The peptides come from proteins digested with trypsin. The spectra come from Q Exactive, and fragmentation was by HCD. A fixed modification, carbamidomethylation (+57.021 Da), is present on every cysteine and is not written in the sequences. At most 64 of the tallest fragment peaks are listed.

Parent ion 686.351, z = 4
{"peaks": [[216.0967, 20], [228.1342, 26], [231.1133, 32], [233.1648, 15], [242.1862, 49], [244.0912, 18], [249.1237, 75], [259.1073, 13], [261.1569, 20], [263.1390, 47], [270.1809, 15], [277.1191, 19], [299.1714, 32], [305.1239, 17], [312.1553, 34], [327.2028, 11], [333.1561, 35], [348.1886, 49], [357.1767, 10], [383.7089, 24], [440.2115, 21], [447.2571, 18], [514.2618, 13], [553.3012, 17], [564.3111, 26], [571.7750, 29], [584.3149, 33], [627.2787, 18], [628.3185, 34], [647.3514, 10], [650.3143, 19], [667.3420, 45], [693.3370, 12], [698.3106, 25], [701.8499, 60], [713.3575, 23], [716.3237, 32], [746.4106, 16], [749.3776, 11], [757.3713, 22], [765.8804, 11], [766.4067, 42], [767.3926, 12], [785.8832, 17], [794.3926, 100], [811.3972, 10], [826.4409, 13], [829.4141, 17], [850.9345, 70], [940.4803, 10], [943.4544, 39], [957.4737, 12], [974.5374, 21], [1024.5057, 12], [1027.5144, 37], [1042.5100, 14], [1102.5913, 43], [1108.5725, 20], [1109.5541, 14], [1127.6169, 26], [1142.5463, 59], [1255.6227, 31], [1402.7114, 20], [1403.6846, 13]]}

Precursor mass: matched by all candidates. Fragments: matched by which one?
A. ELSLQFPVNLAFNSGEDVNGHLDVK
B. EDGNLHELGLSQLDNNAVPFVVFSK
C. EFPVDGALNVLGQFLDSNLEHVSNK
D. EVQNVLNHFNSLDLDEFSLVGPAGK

Answer C: EFPVDGALNVLGQFLDSNLEHVSNK. Matched b and y ions per candidate: 1 for A, 1 for B, 25 for C and 1 for D.

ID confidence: 99%
Peak labels: 794.3926 y14++, 249.1237 a2, 850.9345 y15++, 701.8499 y12++, 1142.5463 y10, 348.1886 y3, 943.4544 b9, 1027.5144 y9, 333.1561 internal-GQF, 312.1553 internal-PVD, 628.3185 y11++, 584.3149 y5, 299.1714 internal-ALN, 716.3237 b7, 1255.6227 y11, 571.7750 y10++, 228.1342 internal-LN, 698.3106 b7-H2O, 713.3575 y6, 440.2115 internal-PVDGA, 1402.7114 y12, 261.1569 y2, 277.1191 b2, 447.2571 y4, 627.2787 b6-H2O, 244.0912 internal-DGA, 553.3012 internal-PVDGAL, 785.8832 y14-NH3++, 829.4141 b8, 270.1809 internal-VLG, 1042.5100 b10, 259.1073 b2-H2O, 514.2618 y9++, 826.4409 y7, 1024.5057 b10-H2O, 957.4737 y17++, 693.3370 y12-NH3++, 327.2028 internal-LNV, 765.8804 y13++, 357.1767 y6++, 811.3972 b8-H2O, 940.4803 y8